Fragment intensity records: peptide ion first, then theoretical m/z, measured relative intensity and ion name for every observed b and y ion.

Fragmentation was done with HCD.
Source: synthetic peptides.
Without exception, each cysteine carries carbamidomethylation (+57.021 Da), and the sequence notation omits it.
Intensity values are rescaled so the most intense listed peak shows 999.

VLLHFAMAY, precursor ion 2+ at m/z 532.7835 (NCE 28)
182.081 999 y1
213.160 41 b2
253.118 385 y2
326.244 3 b3
341.208 21 b6++
384.159 23 y3
406.728 25 b7++
442.247 17 b8++
463.303 71 b4
602.264 8 y5
610.371 116 b5
681.408 369 b6
739.323 13 y6
812.449 562 b7
852.407 94 y7
883.486 596 b8
965.491 27 y8

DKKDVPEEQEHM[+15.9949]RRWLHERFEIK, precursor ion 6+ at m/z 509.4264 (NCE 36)
147.113 999 y1
186.616 39 b3++
244.129 772 b2
260.197 497 y2
293.663 203 b5++
342.190 57 b6++
346.708 35 y5++
372.224 180 b3
411.229 48 y6++
487.251 630 b4
586.320 285 b5
618.662 86 y13+++
660.983 181 b15+++
698.678 153 b16+++
747.376 156 y16+++
790.390 264 y17+++

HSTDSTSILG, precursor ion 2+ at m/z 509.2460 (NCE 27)
189.123 502 y2
225.098 21 b2
302.207 10 y3
358.646 34 b7++
415.188 47 b8++
441.173 16 b4
471.730 57 b9++
528.205 13 b5
629.253 40 b6
716.285 675 b7
829.369 999 b8

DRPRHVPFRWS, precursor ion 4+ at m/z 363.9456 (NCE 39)
106.050 564 y1
221.454 56 b5+++
263.148 580 b4++
272.135 304 b2
292.129 77 y2
331.678 999 b5++
346.679 90 y5++
381.212 268 b6++
448.230 445 y3
525.289 555 b4
595.299 717 y4
692.352 377 y5

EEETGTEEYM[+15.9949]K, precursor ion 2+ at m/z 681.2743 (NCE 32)
147.113 336 y1
259.092 758 b2
294.148 594 y2
388.135 171 b3
457.212 619 y3
586.254 480 y4
715.297 402 y5
816.344 381 y6
873.366 999 y7
974.414 635 y8
1103.456 361 y9

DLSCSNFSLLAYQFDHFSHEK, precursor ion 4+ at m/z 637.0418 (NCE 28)
147.113 137 y1
207.111 56 y3++
229.118 255 b2
316.150 29 b3
523.738 35 y8++
587.767 47 y9++
669.299 558 y10++
704.818 999 y11++
744.006 55 y18+++
761.360 876 y12++
784.374 116 y6
817.902 392 y13++
824.324 104 b7
861.418 362 y14++
911.356 45 b8
934.952 100 y15++
1035.489 128 y17++
1046.469 146 y8

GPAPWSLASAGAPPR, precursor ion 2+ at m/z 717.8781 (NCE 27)
155.081 99 b2
175.119 9 y1
226.119 95 b3
272.172 19 y2
323.171 26 b4
369.224 290 y3
440.262 28 y4
497.283 134 y5
509.251 42 b5
556.796 6 y11++
568.320 92 y6
605.322 999 y12++
640.841 47 y13++
655.352 229 y7
689.367 10 y14++
709.367 84 b7
726.389 311 y8
780.404 39 b8
839.473 155 y9
867.436 17 b9
926.505 321 y10
938.473 31 b10
995.495 9 b11
1066.532 73 b12
1112.585 96 y11
1209.637 207 y12
1280.675 80 y13

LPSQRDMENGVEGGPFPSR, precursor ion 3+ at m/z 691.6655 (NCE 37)
175.119 417 y1
211.144 263 b2
302.166 161 y5++
359.204 548 y3
506.272 99 y4
603.325 359 y5
660.346 229 y6
717.368 899 y7
828.403 210 b7
846.410 999 y8
1002.500 148 y10
1128.510 85 b10

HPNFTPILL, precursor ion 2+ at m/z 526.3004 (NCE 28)
132.102 223 y1
235.119 103 b2
245.186 613 y2
299.143 83 b5++
347.669 186 b6++
597.278 246 b5
807.415 999 b7
920.499 196 b8

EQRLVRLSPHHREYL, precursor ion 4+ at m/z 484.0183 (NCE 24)
132.102 219 y1
295.165 35 y2
359.188 999 y5++
391.735 54 b6++
406.235 297 b10+++
436.570 85 y10+++
451.921 100 b11+++
491.793 218 b8++
503.955 78 b12+++
507.288 40 y12+++
540.320 105 b9++
546.969 194 b13+++
580.309 151 y4
601.324 299 b14+++
608.849 936 b10++
654.352 72 y10++
717.368 304 y5